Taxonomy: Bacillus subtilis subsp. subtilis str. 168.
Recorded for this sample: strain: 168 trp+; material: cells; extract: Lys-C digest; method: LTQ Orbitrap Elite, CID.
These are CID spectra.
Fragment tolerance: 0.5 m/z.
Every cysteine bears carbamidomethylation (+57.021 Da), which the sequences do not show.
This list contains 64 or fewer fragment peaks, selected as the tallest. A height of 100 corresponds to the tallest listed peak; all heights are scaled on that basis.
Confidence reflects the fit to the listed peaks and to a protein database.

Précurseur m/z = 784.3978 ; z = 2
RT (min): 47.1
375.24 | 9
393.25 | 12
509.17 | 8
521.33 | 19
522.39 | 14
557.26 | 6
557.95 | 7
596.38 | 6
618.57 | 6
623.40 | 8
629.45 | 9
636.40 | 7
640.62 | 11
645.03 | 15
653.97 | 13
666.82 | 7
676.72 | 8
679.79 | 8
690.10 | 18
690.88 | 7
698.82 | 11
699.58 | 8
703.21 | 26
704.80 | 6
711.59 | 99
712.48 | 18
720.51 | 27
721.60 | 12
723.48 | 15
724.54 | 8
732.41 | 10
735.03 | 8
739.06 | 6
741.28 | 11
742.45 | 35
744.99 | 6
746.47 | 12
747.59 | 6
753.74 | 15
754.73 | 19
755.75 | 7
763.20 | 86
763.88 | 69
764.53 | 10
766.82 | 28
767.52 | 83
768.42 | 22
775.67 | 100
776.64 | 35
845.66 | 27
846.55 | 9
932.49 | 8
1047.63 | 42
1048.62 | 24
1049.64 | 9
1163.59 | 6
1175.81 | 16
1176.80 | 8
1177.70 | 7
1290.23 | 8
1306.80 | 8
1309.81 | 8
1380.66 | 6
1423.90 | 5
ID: no reliable match
Observed mass: 1566.781 Da